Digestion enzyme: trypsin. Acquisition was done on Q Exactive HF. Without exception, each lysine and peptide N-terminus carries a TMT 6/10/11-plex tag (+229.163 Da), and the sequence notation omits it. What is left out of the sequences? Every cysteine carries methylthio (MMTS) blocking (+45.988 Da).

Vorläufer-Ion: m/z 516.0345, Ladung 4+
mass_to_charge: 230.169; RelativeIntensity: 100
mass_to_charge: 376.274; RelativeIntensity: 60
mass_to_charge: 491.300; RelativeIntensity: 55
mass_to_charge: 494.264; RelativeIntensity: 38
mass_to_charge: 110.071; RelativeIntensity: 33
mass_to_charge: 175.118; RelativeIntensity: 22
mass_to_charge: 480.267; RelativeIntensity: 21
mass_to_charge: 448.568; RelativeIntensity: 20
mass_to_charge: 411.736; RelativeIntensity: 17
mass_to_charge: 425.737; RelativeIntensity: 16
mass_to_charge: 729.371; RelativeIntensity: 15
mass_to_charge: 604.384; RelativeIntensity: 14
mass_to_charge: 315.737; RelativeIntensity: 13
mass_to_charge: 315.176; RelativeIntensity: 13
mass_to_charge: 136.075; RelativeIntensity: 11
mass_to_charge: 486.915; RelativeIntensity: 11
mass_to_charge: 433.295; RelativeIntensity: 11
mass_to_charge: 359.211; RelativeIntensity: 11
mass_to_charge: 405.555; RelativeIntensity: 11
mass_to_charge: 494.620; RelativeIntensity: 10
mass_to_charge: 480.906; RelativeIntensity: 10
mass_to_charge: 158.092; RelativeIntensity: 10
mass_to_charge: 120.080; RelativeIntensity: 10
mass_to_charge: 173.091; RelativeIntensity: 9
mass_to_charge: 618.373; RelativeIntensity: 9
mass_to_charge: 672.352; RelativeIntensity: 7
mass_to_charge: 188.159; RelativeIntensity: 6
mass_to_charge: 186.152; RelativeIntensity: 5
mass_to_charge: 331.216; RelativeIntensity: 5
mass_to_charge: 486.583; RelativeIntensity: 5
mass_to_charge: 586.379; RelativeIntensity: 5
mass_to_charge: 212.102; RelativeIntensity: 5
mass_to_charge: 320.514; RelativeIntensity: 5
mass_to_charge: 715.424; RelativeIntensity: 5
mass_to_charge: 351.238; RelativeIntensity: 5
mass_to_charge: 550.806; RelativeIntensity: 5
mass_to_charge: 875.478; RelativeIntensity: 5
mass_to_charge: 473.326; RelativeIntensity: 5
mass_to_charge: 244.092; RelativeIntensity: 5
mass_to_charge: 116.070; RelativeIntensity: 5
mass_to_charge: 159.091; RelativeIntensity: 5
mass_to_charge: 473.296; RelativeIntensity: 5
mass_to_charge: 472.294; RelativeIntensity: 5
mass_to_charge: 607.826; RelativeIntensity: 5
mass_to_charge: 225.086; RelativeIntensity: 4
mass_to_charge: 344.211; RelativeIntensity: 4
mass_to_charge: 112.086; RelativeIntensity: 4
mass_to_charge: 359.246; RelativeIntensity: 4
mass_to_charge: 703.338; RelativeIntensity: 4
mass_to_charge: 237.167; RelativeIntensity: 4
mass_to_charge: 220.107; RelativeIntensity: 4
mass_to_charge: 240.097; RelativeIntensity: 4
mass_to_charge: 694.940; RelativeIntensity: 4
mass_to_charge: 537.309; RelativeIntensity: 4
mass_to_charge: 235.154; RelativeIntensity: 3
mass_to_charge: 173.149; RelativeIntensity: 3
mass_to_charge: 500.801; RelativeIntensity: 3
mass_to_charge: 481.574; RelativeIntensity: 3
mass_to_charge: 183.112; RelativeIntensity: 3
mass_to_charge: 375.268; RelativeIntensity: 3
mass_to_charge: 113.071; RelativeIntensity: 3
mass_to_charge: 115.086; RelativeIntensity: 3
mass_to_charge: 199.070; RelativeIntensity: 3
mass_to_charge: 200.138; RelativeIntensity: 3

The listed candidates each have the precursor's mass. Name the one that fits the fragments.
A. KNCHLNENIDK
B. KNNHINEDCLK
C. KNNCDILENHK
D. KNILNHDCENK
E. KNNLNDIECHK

A
A count of matched b and y ions gives 13 for A, 2 for B, 2 for C, 2 for D and 2 for E.

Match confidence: 99%
Fragment assignments:
110.071: imm H
230.169: cleaved tag
244.092: int(NE)
351.238: b2++
359.246: y1-NH3+
376.274: y1+
405.555: b6+++
425.737: b3++
448.568: b7+++
486.583: b8+++
491.300: y2+
494.264: b4++
550.806: b5++
586.379: y3-H2O+
604.384: y3+
607.826: b6++
672.352: b7++
729.371: b8++